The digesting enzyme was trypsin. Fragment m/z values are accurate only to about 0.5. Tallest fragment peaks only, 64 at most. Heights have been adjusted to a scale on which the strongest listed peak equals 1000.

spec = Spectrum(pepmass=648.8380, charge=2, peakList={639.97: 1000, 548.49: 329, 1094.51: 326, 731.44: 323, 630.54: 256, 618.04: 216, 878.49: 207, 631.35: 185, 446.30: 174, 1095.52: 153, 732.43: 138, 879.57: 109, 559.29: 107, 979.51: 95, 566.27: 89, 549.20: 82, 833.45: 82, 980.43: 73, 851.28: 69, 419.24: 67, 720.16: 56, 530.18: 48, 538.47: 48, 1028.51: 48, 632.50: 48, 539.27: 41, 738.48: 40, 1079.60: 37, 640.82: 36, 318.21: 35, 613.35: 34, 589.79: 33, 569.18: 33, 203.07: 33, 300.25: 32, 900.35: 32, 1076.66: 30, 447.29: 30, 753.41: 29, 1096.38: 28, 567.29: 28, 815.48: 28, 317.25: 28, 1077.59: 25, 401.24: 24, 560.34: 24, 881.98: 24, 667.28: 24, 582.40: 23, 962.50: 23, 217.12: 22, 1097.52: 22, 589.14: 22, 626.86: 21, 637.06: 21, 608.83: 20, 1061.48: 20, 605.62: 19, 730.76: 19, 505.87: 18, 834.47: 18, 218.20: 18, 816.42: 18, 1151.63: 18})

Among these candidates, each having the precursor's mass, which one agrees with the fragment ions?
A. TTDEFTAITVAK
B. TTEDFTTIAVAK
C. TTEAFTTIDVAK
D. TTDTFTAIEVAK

D, i.e. TTDTFTAIEVAK.

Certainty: firm
Fragment ions: b2 = 203.07, y3 = 317.25, b3 = 318.21, b4-H2O = 401.24, b4 = 419.24, y4 = 446.30, y4 13C = 447.29, b5-NH3 = 549.20, y5 = 559.29, y5 13C = 560.34, b5 = 566.27, b5 13C = 567.29, y6-NH3 = 613.35, y6 = 630.54, p-H2O++ = 639.97, b6 = 667.28, y7 = 731.44, y7 13C = 732.43, b8-H2O = 833.45, b8-H2O 13C = 834.47, b8 = 851.28, y8 = 878.49, y8 13C = 879.57, y9 = 979.51, b9 = 980.43, b10-H2O = 1061.48, b10 = 1079.60, y10 = 1094.51, y10 13C = 1095.52